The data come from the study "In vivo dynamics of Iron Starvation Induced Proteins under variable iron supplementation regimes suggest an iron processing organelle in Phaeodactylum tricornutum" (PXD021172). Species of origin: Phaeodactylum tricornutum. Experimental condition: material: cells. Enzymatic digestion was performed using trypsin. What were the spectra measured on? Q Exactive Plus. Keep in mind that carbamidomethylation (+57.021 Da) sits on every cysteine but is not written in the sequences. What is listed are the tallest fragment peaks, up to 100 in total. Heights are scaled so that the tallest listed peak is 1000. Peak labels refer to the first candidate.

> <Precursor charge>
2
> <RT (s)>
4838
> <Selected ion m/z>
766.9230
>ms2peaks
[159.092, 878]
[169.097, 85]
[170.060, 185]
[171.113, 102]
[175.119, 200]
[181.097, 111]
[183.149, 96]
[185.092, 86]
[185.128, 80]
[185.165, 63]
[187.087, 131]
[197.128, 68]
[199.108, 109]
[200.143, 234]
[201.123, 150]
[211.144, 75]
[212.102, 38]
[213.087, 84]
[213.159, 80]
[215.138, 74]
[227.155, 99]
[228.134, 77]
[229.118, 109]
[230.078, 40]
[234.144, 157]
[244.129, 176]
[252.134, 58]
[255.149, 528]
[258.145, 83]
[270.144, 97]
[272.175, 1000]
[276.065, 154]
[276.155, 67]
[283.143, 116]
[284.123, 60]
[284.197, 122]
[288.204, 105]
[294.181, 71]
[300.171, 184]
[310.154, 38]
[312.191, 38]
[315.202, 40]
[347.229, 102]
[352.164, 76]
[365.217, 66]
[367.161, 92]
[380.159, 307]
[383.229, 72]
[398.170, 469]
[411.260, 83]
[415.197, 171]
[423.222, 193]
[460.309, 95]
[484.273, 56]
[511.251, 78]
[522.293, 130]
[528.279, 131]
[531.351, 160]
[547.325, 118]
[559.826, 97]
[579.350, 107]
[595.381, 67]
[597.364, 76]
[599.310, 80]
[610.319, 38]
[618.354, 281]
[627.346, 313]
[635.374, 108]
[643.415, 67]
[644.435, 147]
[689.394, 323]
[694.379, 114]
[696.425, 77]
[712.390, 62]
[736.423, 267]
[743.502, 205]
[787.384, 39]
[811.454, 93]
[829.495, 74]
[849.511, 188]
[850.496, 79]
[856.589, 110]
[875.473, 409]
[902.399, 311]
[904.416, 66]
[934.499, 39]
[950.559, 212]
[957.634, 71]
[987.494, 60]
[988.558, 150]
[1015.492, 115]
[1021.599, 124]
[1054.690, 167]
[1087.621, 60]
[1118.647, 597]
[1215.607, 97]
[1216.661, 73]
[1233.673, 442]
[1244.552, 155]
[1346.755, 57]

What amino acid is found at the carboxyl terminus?
Lysine [K].

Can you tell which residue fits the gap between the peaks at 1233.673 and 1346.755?
Peak-to-peak difference 113.082; matches leucine or isoleucine (L/I), residue mass 113.084.

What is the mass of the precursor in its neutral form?
From (m/z − 1.00728) × 2 we get 1531.831 Da.

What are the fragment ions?
159.092,imm W
252.134,internal PAT-H2O
258.145,y2-H2O
270.144,internal PAT
272.175,a2
276.155,y2
284.123,internal DPA
300.171,b2
383.229,internal PATI
415.197,b3
423.222,y3
484.273,internal PATIT
522.293,y4
559.826,y10++
597.364,internal PATITL
618.354,y5-NH3
635.374,y5
736.423,y6
849.511,y7
950.559,y8
1021.599,y9
1118.647,y10
1233.673,y11
1346.755,y12

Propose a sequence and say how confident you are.
WLDPATITLVFEK (confident)

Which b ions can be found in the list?
b2 and b3.

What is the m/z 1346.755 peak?
The signal at m/z 1346.755 corresponds to y12, namely the last 12 residues (LDPATITLVFEK), charge 1+.

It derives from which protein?
Uncharacterized protein (PTTT1_LOCUS54474, A0A8J9SI47), residues 392 to 404.